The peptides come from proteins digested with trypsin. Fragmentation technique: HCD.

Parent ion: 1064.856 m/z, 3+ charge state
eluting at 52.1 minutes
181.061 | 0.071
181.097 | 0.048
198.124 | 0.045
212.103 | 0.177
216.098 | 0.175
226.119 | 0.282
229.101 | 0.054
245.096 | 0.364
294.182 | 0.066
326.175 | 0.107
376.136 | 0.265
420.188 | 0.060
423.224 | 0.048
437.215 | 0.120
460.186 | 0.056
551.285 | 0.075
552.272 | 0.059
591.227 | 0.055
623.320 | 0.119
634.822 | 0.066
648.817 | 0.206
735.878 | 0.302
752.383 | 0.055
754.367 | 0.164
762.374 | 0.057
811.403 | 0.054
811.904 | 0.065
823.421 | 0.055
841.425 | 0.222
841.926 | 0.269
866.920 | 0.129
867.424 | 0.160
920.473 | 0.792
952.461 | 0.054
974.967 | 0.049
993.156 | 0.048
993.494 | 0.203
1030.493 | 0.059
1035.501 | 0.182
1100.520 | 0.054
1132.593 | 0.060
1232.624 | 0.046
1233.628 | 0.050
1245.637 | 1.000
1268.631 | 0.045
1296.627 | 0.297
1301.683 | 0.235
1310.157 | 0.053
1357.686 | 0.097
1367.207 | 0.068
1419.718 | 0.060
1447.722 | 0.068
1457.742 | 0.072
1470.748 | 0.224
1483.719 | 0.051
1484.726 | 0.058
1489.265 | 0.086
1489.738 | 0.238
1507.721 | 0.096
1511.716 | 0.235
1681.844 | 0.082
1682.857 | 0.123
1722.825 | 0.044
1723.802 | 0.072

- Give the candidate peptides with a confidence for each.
  SQPM[Oxidation]MPVSRPMGPVPNPQPIDPASLEEFK, 95%

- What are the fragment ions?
  198.124 [int QP-28]; 212.103 [int PN]; 216.098 [b2]; 226.119 [int QP]; 229.101 [int MP]; 245.096 [int PM[Oxidation]]; 294.182 [y2]; 376.136 [int PM[Oxidation]M]; 423.224 [y3]; 437.215 [int PNPQ]; 460.186 [b4]; 551.285 [int PQPID]; 552.272 [y4]; 591.227 [b5]; 623.320 [y11(2+)]; 735.878 [y13(2+)]; 752.383 [y6]; 823.421 [y7]; 841.425 [y15(2+)]; 841.926 [y15(2+) M+1]; 920.473 [y8]; 993.156 [y27(3+)]; 1035.501 [y9]; 1245.637 [y11]; 1447.722 [b14-64]; 1470.748 [y13]; 1483.719 [a14]; 1484.726 [a14 M+1]; 1511.716 [b14]; 1681.844 [y15]; 1682.857 [y15 M+1]; 1722.825 [b16]